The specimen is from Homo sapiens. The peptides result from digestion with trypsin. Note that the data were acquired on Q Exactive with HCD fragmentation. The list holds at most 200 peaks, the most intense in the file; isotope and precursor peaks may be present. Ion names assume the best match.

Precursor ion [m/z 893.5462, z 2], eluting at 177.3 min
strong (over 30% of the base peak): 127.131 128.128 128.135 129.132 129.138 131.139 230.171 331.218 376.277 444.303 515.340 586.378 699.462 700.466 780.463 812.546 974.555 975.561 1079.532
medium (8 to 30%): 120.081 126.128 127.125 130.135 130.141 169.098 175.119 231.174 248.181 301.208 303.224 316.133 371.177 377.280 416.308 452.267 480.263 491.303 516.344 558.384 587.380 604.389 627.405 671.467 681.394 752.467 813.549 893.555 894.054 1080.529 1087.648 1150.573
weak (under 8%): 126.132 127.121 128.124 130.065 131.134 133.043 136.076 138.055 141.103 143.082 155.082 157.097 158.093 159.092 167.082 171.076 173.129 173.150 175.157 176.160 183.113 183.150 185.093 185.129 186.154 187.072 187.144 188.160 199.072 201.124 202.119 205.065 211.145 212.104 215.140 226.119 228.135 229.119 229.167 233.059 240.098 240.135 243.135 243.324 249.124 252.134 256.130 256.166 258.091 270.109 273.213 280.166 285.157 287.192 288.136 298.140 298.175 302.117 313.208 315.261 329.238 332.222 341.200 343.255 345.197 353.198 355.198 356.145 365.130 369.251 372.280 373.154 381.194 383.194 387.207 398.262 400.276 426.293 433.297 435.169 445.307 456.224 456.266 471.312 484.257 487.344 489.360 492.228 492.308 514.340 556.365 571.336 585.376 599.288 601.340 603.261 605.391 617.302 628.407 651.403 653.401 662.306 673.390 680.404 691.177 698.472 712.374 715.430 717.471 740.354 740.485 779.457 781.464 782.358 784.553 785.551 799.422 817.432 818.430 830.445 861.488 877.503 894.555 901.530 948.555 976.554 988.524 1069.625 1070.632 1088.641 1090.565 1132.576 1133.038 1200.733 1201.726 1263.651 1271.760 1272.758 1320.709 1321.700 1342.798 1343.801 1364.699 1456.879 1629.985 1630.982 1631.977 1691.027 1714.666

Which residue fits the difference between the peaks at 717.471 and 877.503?
The peaks are 160.032 apart, matching cysteine (C) with carbamidomethylation with residue mass 160.031.

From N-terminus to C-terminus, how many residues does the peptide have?
The peptide is 12 residues long.

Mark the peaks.
376.277 (y1 +K[+229.1629]), 491.303 (y2 +D), 604.389 (y3 +L), 717.471 (y4 +L), 877.503 (y5 +C[+57.0215]), 974.555 (y6 +P), 1087.648 (y7 +L), 1200.733 (y8 +L), 1271.760 (y9 +A), 1342.798 (y10 +A), 331.218 (b1 +[+229.1629]-T), 444.303 (b2 +I), 515.340 (b3 +A), 586.378 (b4 +A), 699.462 (b5 +L), 812.546 (b6 +L), 1069.625 (b8 +PC[+57.0215]), 426.293 (b2-H2O), 303.224 (a1), 416.308 (a2), 487.344 (a3), 558.384 (a4), 671.467 (a5), 784.553 (a6), 893.555 (precursor²⁺), 143.082 (int(AA)), 183.150 (int(LP-CO)), 185.129 (int(IA)), 201.124 (int(LD-CO)), 211.145 (int(LP)), 229.119 (int(LD)), 256.166 (int(IAA)), 258.091 (int(PC[+57.0215])), 369.251 (int(IAAL)), 371.177 (int(LPC[+57.0215])), 387.207 (int(C[+57.0215]LL)), 484.257 (int(LLPC[+57.0215])), 599.288 (int(PC[+57.0215]LLD)), 133.043 (immonium C(cam)), 230.171 (tag ion), 126.128 (tag reporter), 126.132 (tag reporter), 127.121 (tag reporter), 127.125 (tag reporter), 127.131 (tag reporter), 128.124 (tag reporter), 128.128 (tag reporter), 128.135 (tag reporter), 129.132 (tag reporter), 129.138 (tag reporter), 130.135 (tag reporter), 130.141 (tag reporter), 131.134 (tag reporter), 131.139 (tag reporter), 231.174 (tag ion M+1), 332.222 (b1 M+1), 377.280 (y1 M+1), 445.307 (b2 M+1), 492.308 (y2 M+1), 516.344 (b3 M+1), 587.380 (b4 M+1), 605.391 (y3 M+1), 700.466 (b5 M+1), 785.551 (a6 M+1), 813.549 (b6 M+1), 894.054 (precursor²⁺ M+1), 894.555 (precursor²⁺ M+2), 975.561 (y6 M+1), 1070.632 (b8 M+1), 1272.758 (y9 M+1), 1343.801 (y10 M+1)

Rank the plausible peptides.
[+229.1629]-TIAALLPC[+57.0215]LLDK[+229.1629] (99%)

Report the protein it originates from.
Proteasome adapter and scaffold protein ECM29 (ECPAS, Q5VYK3), residues 1250 to 1261.